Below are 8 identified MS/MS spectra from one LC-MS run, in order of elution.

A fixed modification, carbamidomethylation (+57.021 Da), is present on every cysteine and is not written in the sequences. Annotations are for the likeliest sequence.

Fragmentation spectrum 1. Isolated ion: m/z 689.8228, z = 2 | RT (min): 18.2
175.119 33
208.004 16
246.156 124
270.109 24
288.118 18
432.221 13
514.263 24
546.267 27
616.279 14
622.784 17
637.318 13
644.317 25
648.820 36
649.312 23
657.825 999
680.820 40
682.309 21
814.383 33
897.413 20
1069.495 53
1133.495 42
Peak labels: y1 +R at 175.119; y2 +A at 246.156; y4 +GE at 432.221; y10++ at 546.267; b3 +ASE at 288.118; b11 at 1133.495; y8-NH3 at 814.383; b3-H2O at 270.109; b11-CH4SO at 1069.495; precursor-CH4SO++ at 657.825; precursor-H2O++ at 680.820
Interpretation: ASELM(+15.99)GGERGEAR (confidence 0.90)

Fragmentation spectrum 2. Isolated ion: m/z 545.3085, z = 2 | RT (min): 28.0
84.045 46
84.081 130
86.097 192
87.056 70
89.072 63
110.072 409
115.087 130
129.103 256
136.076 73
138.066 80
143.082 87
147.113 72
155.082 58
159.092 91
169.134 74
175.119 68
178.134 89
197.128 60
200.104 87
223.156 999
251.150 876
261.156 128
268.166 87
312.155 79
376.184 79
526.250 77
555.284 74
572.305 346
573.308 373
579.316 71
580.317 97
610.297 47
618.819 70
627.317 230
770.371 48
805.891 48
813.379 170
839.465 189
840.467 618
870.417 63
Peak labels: y1 +K at 147.113; y2 +N at 261.156; y3 +D at 376.184; y5 +PV at 572.305; y8 +PGI at 839.465; b2 +HL at 251.150; y1-H2O at 129.103; y5-NH3 at 555.284; a2 at 223.156; int(PG) at 155.082; int(PV-CO) at 169.134; int(PV) at 197.128; int(LPG) at 268.166; int(PVD) at 312.155; int(PGIPVD) at 579.316; Imm-K-NH3 at 84.081; Imm-L/I at 86.097; Imm-N at 87.056; Imm-H at 110.072
Interpretation: HLPGIPVDNK (confidence 0.99)

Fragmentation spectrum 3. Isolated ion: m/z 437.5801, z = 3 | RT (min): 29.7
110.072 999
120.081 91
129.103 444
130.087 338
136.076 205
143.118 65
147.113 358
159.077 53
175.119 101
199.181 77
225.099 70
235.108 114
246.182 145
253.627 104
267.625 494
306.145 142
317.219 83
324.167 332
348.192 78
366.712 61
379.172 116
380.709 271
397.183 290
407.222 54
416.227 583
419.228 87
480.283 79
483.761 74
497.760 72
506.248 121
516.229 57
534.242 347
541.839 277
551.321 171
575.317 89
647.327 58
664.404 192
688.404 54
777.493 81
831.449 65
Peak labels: y1 +K at 147.113; y2 +V at 246.182; y3 +A at 317.219; y4 +Y at 480.283; y5 +A at 551.321; y6 +L at 664.404; y7 +L at 777.493; b2 +HS at 225.099; b4 +TA at 397.183; b5 +H at 534.242; b5++ at 267.625; b6 +L at 647.327; b6++ at 324.167; b7++ +L at 380.709; b8 +A at 831.449; b8++ at 416.227; b9++ +Y at 497.760; y1-H2O at 129.103; y1-NH3 at 130.087; b4-H2O at 379.172; b5-H2O at 516.229; b8-H2O++ at 407.222; a5 at 506.248; int(AY) at 235.108; int(AYA) at 306.145; int(LAY) at 348.192; int(LAYA) at 419.228; Imm-H at 110.072; Imm-Y at 136.076
Interpretation: HSTAHLLAYAVK (confidence 0.99)

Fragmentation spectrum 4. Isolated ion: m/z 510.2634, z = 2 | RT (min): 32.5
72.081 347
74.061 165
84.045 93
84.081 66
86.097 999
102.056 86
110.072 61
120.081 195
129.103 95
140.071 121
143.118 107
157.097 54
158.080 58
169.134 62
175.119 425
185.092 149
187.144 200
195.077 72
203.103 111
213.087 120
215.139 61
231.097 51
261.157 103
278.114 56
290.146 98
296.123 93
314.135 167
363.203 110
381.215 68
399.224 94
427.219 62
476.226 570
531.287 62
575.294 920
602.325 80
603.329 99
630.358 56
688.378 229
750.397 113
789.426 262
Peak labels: y1 +R at 175.119; y2 +D at 290.146; y3 +W at 476.226; y4 +V at 575.294; y5 +I at 688.378; y6 +T at 789.426; b2 +ET at 231.097; b2-H2O at 213.087; b3-H2O at 314.135; b4-H2O at 427.219; a1 at 102.056; a2 at 203.103; int(TI-CO) at 187.144; int(TI) at 215.139; Imm-V at 72.081; Imm-T at 74.061; Imm-E-H2O at 84.045; Imm-L/I at 86.097
Interpretation: ETTIVWDR (confidence 0.99)

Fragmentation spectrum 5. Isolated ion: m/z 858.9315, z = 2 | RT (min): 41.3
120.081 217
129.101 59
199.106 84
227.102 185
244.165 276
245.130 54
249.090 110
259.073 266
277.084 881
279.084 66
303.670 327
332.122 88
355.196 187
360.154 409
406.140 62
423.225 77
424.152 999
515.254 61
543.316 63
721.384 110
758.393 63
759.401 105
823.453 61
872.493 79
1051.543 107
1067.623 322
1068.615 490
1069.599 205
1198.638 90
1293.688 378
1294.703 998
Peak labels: y2 +PK at 244.165; y5 +AVE at 543.316; y7 +SQ at 758.393; y10 +PVI at 1067.623; y12 +PE at 1293.688; b2 +M(+15.99)E at 277.084; b3 +F at 424.152; y1-H2O at 129.101; y3-H2O at 355.196; b2-H2O at 259.073; b3-CH4SO at 360.154; b3-H2O at 406.140; a2 at 249.090; int(PE-CO) at 199.106; int(PE) at 227.102; int(FP) at 245.130; int(PEPV) at 423.225; Imm-F at 120.081
Interpretation: M(+15.99)EFPEPVISQAVEPK (confidence 0.90)

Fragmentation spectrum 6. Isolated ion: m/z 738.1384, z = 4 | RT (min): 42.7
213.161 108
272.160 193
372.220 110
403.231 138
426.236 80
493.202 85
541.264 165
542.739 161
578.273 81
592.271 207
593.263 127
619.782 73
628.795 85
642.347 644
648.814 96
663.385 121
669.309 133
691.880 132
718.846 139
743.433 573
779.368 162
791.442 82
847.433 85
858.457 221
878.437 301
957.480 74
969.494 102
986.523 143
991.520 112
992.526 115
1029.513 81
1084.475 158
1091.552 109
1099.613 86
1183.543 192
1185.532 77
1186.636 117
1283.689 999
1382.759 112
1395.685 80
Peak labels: y6 at 743.433; y6++ at 372.220; y7 +D at 858.457; y8 +Q at 986.523; y9 +L at 1099.613; y10 +S at 1186.636; y11 +P at 1283.689; y11++ at 642.347; y12 +V at 1382.759; y12++ at 691.880; b3 +VAT at 272.160; b5 +PG at 426.236; b9 at 969.494; b12-H2O++ at 619.782; b13-H2O++ at 669.309; b14-H2O++ at 718.846; int(VI) at 213.161; int(PSLQD) at 541.264
Interpretation: VATPGNWKDGDDVVIVPSLQDPEELKK (confidence 0.90)
Further peaks fit a co-eluting peptide: LGEHNIDVLEGNEQFINAAK, 3+, precursor 737.71. Ions: y4 at 403.231; y6 at 663.385; b7 at 779.368; y7 at 791.442; b8 at 878.437; b9 at 991.520; y10 at 1091.552

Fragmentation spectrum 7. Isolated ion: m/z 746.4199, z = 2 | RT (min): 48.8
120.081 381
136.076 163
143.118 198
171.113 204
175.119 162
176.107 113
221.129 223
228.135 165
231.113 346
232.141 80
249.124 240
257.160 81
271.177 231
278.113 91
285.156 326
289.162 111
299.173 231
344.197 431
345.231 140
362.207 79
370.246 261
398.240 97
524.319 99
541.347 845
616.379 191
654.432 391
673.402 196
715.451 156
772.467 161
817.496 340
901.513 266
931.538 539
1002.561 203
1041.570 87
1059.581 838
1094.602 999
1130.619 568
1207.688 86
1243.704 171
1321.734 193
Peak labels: y1 +R at 175.119; y5 at 541.347; y6 +L at 654.432; y7 +Y at 817.496; y8 +N at 931.538; y9 +Y at 1094.602; y10 +I at 1207.688; y12 +GG at 1321.734; b2 +VA at 171.113; b3 +G at 228.135; b4 +G at 285.156; b5 +I at 398.240; y2-NH3 at 271.177; y5-NH3 at 524.319; a2 at 143.118; a4 at 257.160; a5 at 370.246; int(YN) at 278.113; int(AGGI) at 299.173; Imm-Y at 136.076
Interpretation: VAGGIYNYLPVGLR (confidence 0.99)

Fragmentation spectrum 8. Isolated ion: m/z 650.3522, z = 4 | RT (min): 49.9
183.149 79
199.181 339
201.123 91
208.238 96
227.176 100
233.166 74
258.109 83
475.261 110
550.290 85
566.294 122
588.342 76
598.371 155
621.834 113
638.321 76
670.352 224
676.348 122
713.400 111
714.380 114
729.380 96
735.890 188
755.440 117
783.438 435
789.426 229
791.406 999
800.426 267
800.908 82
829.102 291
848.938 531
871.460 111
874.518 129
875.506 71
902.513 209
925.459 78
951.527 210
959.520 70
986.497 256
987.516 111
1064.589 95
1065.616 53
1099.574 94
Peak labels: y4 at 475.261; y5 +Y at 638.321; y10++ at 621.834; y12++ +LD at 735.890; y14++ +PE at 848.938; y14+++ at 566.294; y18+++ at 729.380; y20+++ +AD at 791.406; y21+++ +I at 829.102; b2 +II at 227.176; b7 at 789.426; b8 +I at 902.513; b12-NH3++ at 670.352; a2 at 199.181; a8 at 874.518
Interpretation: IIADRYGIPELDRITSFYATQR (confidence 0.90)

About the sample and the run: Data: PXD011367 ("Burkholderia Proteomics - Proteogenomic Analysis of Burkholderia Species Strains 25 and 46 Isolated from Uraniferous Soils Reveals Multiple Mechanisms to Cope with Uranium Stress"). Sample: Burkholderia sp. H5.7(2011). The sample: strain: SRS-46; genome: SAMN08567954; material: cells; treatment: untreated (no uranium); dose: 0 µM uranium; time: 1 day; medium: 4 M medium with 0.04% yeast extract. The digesting enzyme was trypsin. Run on Q Exactive.